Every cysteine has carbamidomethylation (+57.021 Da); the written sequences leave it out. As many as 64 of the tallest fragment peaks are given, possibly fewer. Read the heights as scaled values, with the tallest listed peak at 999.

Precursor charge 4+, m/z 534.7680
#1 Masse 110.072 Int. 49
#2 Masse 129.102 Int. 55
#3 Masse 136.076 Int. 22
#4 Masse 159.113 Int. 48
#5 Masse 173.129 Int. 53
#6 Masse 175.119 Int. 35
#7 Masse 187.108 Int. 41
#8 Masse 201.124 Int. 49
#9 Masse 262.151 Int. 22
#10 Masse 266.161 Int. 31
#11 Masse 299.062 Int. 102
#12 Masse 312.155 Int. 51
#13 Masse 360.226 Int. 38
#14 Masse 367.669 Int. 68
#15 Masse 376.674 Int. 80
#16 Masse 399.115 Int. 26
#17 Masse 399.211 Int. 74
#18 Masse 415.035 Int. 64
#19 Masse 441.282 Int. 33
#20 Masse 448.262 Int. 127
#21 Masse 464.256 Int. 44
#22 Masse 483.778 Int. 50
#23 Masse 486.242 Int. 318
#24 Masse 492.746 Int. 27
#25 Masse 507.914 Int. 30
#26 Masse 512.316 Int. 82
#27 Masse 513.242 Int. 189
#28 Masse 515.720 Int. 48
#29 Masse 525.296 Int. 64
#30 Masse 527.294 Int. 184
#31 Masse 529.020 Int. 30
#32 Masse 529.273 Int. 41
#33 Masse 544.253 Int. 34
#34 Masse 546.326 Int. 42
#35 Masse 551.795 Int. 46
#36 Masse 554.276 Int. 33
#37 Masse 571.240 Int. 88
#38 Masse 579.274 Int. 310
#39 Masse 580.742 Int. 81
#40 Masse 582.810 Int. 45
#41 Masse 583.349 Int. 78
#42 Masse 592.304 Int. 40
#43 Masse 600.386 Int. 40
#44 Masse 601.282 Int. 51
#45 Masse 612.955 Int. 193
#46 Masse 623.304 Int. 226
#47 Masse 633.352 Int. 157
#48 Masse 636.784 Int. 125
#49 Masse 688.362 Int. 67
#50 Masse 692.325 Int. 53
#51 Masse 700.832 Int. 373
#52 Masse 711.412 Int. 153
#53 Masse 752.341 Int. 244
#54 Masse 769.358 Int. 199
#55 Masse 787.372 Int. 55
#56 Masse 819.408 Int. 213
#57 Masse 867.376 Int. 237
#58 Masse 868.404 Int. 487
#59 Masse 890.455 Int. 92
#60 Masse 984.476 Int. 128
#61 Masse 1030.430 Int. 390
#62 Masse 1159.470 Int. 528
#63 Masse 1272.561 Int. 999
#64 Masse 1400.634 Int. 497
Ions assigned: immonium H = 110.07, immonium Y = 136.08, internal-SV-CO = 159.11, a2 = 173.13, y1 = 175.12, internal-SV = 187.11, b2 = 201.12, y2 = 262.15, internal-HK = 266.16, y5²⁺ = 312.16, y6-H2O²⁺ = 367.67, y6²⁺ = 376.67, y3 = 399.21, y4 = 486.24, y12³⁺ = 513.24, y8²⁺ = 515.72, y9-H2O²⁺ = 571.24, y14³⁺ = 579.27, y15³⁺ = 612.96, y5 = 623.30, y10²⁺ = 636.78, y11-NH3²⁺ = 692.33, y11²⁺ = 700.83, y6 = 752.34, y12²⁺ = 769.36, y7 = 867.38, y14²⁺ = 868.40, y8 = 1030.43, y9 = 1159.47, y10 = 1272.56, y11 = 1400.63
Peptide call: LSVTPTHKIEYDEHSHSR
Confidence: confident, 99%
Not ruled out: n/a
PTMs: none | Calculated monoisotopic mass: 2135.0396 Da | Matched intensity: 72% | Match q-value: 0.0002 | Source protein: Cytochrome b-c1 complex subunit Rieske, mitochondrial (PPAR00522_LOCUS325, A0A7S0UN45) | Position in protein: 65-82 | Order not shown by the fragments: L1-S2, P5-T6

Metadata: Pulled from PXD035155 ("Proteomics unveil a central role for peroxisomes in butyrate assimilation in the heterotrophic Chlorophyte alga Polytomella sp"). Sample species: Polytomella sp. SAG 198.80. Total cell proteins stacked in 12% SDS-PAGE, in-gel trypsin digestion; nanoLC-MS/MS on Ultimate 3000 RSLCnano with C18 column (80 min gradient) and Q Exactive HF; label-free MS1 quantification. Conditions of this sample: strain: SAG 198.80; material: cells; medium: HBP medium with butyrate (1 gC/L); time: exponential growth phase. Protein digestion was performed with trypsin. Acquired on Q Exactive HF.